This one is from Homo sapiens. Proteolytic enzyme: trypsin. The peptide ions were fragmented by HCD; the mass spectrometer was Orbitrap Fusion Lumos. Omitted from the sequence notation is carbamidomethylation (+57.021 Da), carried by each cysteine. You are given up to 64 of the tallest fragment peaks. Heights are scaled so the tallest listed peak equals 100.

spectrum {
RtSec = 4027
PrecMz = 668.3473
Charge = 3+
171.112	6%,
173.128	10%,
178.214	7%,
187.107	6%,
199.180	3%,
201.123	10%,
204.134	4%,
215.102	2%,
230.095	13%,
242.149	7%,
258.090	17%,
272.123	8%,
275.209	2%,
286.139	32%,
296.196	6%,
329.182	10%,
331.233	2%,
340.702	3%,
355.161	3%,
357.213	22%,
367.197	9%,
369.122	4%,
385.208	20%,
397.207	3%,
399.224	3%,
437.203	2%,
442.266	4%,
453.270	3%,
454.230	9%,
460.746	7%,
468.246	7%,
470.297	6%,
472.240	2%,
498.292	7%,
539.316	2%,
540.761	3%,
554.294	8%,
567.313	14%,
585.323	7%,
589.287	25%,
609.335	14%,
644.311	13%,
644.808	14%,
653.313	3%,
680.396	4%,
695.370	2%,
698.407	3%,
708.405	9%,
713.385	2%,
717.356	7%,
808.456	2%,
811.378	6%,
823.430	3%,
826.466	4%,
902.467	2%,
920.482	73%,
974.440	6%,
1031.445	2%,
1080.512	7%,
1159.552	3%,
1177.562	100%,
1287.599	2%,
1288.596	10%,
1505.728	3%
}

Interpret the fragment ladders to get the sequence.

Since the precursor at m/z 668.3473 has charge 3+, its neutral mass is 2002.020 Da.

y fragments, read from the C-terminus, starting with one water and one proton (19.018):
y2 204.134: +185.116 = a mass that would fit G + K
y3 367.197: +163.063 = Y
y? 609.335: +242.138 = a mass that would fit E + L/I, or K + N
y? 708.405: +99.070 = V
y? 823.430: +115.025 = D
y? 920.482: +97.052 = P
y? 1080.512: +160.030 = C(+57.02)
y? 1177.562: +97.050 = P
y? 1505.728: +328.166 = a stretch of undetermined residues
From the last y ion to the intact peptide (MH+): 497.30 = a stretch of undetermined residues

Start at 1.007 (a proton) and follow the b series from the N-terminus:
b2 171.112: +170.105 = a mass that would fit A + V, or G + L/I
b3 286.139: +115.027 = D
b4 385.208: +99.069 = V
b5 498.292: +113.084 = L/I
b6 585.323: +87.031 = S
b7 698.407: +113.084 = L/I
b8 826.466: +128.059 = Q

So far the sequence reads (170.105 Da)DVLSLQPCPDV(242.138 Da)Y(185.116 Da), with masses in place of the unread parts. I and L are not distinguished.

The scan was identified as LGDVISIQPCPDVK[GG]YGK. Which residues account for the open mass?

170.105: LG, 170.106 by calculation
242.138: K[GG], 242.138 by calculation
185.116: GK, 185.116 by calculation
Calculated mass 2002.019 Da; observed 2002.020 Da.

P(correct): 99%
Marked peaks: 171.112 (b2), 173.128 (int IS-CO), 187.107 (y2-NH3), 201.123 (int IS), 204.134 (y2), 215.102 (int DV), 230.095 (int PC-CO), 242.149 (int IQ), 258.090 (int PC), 272.123 (int GDV), 286.139 (b3), 329.182 (int SIQ), 357.213 (a4), 367.197 (y3), 385.208 (b4), 442.266 (int ISIQ), 460.746 (y7(2+)), 470.297 (a5), 498.292 (b5), 540.761 (y8(2+)), 554.294 (int PDVK[GG]), 567.313 (b6-H2O), 585.323 (b6), 589.287 (y9(2+)), 609.335 (y4), 644.311 (y10-H2O(2+)), 644.808 (y10-NH3(2+)), 653.313 (y10(2+)), 680.396 (b7-H2O), 698.407 (b7), 708.405 (y5), 717.356 (int PDVK[GG]Y), 808.456 (b8-H2O), 811.378 (int PCPDVK[GG]), 823.430 (y6), 826.466 (b8), 902.467 (y7-H2O), 920.482 (y7), 1080.512 (y8), 1159.552 (y9-H2O), 1177.562 (y9), 1288.596 (y10-NH3), 1505.728 (y12)